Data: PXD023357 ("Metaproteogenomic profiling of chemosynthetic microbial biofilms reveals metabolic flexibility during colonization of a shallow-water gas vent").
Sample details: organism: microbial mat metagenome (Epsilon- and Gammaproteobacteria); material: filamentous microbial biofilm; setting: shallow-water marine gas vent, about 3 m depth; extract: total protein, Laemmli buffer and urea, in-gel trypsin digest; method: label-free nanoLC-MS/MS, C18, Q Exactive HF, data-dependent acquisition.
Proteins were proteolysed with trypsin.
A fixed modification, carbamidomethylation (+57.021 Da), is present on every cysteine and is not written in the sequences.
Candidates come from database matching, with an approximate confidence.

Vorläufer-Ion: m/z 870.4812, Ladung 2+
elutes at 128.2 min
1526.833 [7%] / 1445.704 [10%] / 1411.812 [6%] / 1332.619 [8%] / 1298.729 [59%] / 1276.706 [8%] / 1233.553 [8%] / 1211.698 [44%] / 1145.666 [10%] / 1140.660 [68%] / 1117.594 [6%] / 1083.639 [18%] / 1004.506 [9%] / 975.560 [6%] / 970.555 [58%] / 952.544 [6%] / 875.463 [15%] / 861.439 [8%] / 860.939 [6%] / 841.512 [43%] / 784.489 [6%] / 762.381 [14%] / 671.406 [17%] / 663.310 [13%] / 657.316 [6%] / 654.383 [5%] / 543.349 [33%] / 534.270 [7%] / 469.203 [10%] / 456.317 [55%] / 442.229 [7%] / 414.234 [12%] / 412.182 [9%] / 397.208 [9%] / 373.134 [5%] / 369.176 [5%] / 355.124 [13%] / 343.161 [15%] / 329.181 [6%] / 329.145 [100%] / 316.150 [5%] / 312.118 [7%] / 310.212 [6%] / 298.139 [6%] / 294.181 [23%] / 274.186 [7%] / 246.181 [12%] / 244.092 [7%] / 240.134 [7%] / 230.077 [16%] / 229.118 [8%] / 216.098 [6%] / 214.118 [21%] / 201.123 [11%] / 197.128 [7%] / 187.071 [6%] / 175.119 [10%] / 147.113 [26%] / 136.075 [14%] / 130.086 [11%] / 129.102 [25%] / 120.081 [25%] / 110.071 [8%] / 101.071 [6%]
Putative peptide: unknown